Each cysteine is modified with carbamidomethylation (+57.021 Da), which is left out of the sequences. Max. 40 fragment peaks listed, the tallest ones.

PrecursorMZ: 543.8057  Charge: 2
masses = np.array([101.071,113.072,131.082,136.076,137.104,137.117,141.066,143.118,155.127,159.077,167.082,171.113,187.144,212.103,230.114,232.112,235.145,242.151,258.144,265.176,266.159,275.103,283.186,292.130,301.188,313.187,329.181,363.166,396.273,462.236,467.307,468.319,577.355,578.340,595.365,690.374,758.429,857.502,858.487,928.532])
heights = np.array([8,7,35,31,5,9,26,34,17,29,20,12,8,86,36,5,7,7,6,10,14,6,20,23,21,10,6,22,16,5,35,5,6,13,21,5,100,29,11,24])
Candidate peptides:
#1 ASAVYQALQK[Label:13C(6)15N(2)] - 0.99
Chemical formula: C42[13C]6H79N11[15N]2O15; Cleavages seen: 8 of 9; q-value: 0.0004; From protein: Lysophospholipase-like protein 1 (LYPLAL1, Q5VWZ2); Protein's organism: Homo sapiens; Observed mass: 1085.597 Da
Peak labels: {"y1": 155.13, "y2": 283.19, "y3": 396.27, "y4": 467.31, "y5": 595.37, "y6": 758.43, "y7": 857.50, "y8": 928.53, "b2": 159.08, "b3": 230.11, "b4": 329.18, "y1-H2O": 137.12, "y2-H2O": 265.18, "y2-NH3": 266.16, "y5-NH3": 578.34, "b2-H2O": 141.07, "b3-H2O": 212.10, "a2": 131.08, "a4": 301.19, "AV-CO internal": 143.12, "AV internal": 171.11, "LQ internal": 242.15, "SAV internal": 258.14, "YQ internal": 292.13, "QAL internal": 313.19, "YQA internal": 363.17, "AVYQ internal": 462.24, "imm(Q)": 101.07, "imm(Y)": 136.08}

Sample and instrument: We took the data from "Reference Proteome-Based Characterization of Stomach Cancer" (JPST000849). organism=Homo sapiens. The sample: strain: SNU-5; material: cells; health: stomach cancer; fraction: fraction 7. Digestion enzyme: trypsin. Fragmentation by HCD; spectra measured on Q Exactive.